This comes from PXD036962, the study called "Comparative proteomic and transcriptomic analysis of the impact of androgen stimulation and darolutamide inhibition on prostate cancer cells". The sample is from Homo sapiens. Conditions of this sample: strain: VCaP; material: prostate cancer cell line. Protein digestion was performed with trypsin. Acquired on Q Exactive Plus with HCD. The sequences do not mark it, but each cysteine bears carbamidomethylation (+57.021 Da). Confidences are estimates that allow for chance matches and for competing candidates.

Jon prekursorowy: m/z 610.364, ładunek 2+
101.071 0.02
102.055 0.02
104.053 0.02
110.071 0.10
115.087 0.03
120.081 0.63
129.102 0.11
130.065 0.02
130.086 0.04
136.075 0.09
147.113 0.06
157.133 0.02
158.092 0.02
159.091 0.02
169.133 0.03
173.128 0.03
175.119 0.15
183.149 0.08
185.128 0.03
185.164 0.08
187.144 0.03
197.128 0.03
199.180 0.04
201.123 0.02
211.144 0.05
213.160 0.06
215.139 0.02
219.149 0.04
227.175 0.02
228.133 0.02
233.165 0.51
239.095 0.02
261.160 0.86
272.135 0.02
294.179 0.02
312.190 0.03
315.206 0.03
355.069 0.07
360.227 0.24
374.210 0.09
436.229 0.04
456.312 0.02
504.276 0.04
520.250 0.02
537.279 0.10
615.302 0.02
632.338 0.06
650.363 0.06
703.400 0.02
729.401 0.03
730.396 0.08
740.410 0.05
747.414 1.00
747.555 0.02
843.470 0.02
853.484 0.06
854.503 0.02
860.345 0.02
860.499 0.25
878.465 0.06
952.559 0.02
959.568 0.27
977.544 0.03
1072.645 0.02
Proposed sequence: FLVLPLTFNR (99%)
Modified residues: none
Molecular formula: C60H94N14O13
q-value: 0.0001
Organism: Homo sapiens
Observed mass: 1218.713 Da
Residues whose order the peaks leave open: F8-N9
Peak labels: 175.119 is y1+ | 436.229 is y3+ | 537.279 is y4+ | 650.363 is y5+ | 747.414 is y6+ | 374.210 is y6++ | 860.499 is y7+ | 959.568 is y8+ | 1072.645 is y9+ | 261.160 is b2+ | 360.227 is b3+ | 158.092 is y1-NH3+ | 272.135 is y2-NH3+ | 520.250 is y4-NH3+ | 729.401 is y6-H2O+ | 730.396 is y6-NH3+ | 843.470 is y7-NH3+ | 233.165 is a2+ | 183.149 is int. LP-CO | 185.164 is int. LV-CO | 187.144 is int. LT-CO | 197.128 is int. LT-H2O | 211.144 is int. LP | 213.160 is int. LV | 215.139 is int. LT | 294.179 is int. PLT-H2O | 312.190 is int. PLT | 120.081 is immonium F
Probable second peptide in the scan: KGFNPPVLVFVQSIER, 3+, precursor 610.68. Ions: 504.276 is y4+ | 632.338 is y5+ | 740.410 is b7+ | 952.559 is b9+ | 977.544 is y8+